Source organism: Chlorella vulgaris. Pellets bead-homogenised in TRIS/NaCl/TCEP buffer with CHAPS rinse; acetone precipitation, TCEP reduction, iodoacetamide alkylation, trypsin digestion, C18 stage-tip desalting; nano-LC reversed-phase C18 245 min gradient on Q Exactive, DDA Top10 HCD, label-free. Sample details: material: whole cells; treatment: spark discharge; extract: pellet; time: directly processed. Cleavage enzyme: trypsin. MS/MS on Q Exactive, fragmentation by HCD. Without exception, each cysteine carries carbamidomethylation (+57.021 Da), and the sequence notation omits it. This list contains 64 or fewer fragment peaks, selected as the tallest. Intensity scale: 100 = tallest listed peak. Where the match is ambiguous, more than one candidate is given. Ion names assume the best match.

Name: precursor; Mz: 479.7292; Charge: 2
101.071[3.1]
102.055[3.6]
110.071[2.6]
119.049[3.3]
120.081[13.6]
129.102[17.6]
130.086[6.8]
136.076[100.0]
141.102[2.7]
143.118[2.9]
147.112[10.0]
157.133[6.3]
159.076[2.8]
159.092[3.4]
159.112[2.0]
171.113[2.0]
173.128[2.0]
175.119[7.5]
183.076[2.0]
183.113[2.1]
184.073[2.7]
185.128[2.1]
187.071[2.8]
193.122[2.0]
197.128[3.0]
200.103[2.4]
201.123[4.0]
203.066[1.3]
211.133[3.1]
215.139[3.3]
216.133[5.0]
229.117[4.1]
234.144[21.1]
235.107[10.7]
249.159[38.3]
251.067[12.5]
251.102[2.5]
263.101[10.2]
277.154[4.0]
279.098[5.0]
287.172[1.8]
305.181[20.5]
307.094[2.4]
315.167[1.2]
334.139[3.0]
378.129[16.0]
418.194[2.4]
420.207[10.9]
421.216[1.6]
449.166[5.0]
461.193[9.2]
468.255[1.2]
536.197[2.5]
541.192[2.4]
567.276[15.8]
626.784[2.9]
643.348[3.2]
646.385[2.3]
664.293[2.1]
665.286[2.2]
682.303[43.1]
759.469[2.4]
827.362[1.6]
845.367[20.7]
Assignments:
| m/z | ion |
|---|---|
| 147.112 | y1 |
| 234.144 | y2 |
| 305.181 | y3 |
| 420.207 | y4 |
| 567.276 | y5 |
| 682.303 | y6 |
| 845.367 | y7 |
| 277.154 | b2 |
| 129.102 | y1-H2O |
| 130.086 | y1-NH3 |
| 216.133 | y2-H2O |
| 287.172 | y3-H2O |
| 664.293 | y6-H2O |
| 827.362 | y7-H2O |
| 249.159 | a2 |
| 159.076 | internal AS |
| 187.071 | internal DA |
| 235.107 | internal DF-CO |
| 251.102 | internal YD-CO |
| 263.101 | internal DF |
| 279.098 | internal YD |
| 334.139 | internal FDA |
| 378.129 | internal DFD |
| 449.166 | internal DFDA |
| 541.192 | internal YDFD |
| 120.081 | F immonium |
| 136.076 | Y immonium |
Possible sequences:
1. LYDFDASK, almost certain, 99%
Chemical formula: C44H63N9O15
Theoretical neutral mass: 957.4444 Da
Error: -0.5 ppm
Matched intensity: 77%
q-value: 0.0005
Organism: Chlorella vulgaris
Observed mass: 957.444 Da